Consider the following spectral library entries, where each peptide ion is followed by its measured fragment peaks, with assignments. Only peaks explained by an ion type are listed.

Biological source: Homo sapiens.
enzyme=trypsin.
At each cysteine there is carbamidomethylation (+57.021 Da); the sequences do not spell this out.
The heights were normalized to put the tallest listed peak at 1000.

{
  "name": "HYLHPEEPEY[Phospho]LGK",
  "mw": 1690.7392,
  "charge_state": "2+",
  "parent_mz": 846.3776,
  "mzs": [301.126, 414.215, 551.274, 688.266, 696.315, 777.368, 786.341, 906.414, 1141.488],
  "intensities": [166, 565, 1000, 596, 211, 115, 362, 114, 272],
  "ann": ["b2", "b3", "b4", "b10^2", "y11^2", "b6", "y6", "b7", "y9"]
}
Estimated probability: 0.99